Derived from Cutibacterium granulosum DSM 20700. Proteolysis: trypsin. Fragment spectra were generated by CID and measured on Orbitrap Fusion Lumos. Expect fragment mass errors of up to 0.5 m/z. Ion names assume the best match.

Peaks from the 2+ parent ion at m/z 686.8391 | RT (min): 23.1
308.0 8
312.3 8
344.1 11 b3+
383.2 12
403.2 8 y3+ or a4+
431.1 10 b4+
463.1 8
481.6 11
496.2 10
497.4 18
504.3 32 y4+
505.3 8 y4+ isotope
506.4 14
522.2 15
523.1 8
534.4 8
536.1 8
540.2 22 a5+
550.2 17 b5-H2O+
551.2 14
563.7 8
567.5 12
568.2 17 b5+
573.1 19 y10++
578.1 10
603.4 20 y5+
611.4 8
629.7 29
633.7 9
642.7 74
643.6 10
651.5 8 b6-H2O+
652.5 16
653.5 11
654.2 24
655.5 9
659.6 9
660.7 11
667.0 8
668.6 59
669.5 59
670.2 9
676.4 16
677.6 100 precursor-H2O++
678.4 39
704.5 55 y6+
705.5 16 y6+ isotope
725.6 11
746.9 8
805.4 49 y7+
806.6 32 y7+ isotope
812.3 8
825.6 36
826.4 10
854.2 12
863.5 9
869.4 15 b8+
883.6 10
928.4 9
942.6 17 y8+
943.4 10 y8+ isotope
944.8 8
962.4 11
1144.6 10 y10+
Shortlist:
* DIDSHTTVTVER, 0.99
Modified residues: none
Error: +0.5 ppm
Intensity explained: 40%
Bond coverage: 7 of 11
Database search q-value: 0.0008
Precursor neutral mass: 1371.664 Da
Peptide ends: one end was not made by the enzyme
Residues the ladder does not order: D1-I2, T9-R12